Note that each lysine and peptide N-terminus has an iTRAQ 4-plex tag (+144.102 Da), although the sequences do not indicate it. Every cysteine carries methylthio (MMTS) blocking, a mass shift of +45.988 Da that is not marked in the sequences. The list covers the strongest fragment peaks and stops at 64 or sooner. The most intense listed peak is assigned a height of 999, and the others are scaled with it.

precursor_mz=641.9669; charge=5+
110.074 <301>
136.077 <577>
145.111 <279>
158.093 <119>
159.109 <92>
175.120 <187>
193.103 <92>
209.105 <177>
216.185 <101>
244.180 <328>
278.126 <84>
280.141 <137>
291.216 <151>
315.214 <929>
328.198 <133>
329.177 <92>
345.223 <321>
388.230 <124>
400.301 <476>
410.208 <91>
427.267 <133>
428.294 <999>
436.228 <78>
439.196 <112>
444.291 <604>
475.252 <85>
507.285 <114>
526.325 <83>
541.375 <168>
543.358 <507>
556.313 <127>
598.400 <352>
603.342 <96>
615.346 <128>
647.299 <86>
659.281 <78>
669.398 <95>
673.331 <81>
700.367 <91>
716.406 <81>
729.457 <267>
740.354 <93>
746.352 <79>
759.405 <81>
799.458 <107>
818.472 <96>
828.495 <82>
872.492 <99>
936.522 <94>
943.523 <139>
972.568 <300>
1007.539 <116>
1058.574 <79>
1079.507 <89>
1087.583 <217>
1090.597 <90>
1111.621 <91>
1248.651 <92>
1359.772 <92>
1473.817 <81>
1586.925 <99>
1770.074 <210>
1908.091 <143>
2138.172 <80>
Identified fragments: 428.294 (b3), 315.214 (b2), 444.291 (y4), 136.077 (imm(Y)), 543.358 (y5), 400.301 (a3), 598.400 (b5), 244.180 (b1), 345.223 (y3), 110.074 (imm(H)), 972.568 (y10), 729.457 (y7), 175.120 (y1), 541.375 (b4), 1908.091 (y17), 280.141 (int AHA), 328.198 (y3-NH3), 427.267 (y4-NH3), 388.230 (int KD), 158.093 (y1-NH3), 216.185 (a1), 1586.925 (y14), 818.472 (b7), 1090.597 (b10), 526.325 (y5-NH3), 436.228 (int HALN)
Peptide matches:
  VAIIGYGSQGHAHALNLKDSGVSVVVGLR (confidence 99%)
Chemical formula: C137[13C]6H237N41[15N]2O40
Theoretical neutral mass: 3204.7975 Da
Error: +0.2 ppm
Matched intensity: 65%
Backbone bonds with an ion: 15 of 28
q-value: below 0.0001
From protein: Ketol-acid reductoisomerase (NADP(+)) (ilvC, B5EP52)
Location: 19-47
Taxon: Acidithiobacillus ferrooxidans

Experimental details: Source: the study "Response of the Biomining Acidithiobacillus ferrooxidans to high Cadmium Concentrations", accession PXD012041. Sample source (organism): Acidithiobacillus ferrooxidans ATCC 53993. Cleaved with trypsin. Measurements were performed with TripleTOF 5600 as the instrument.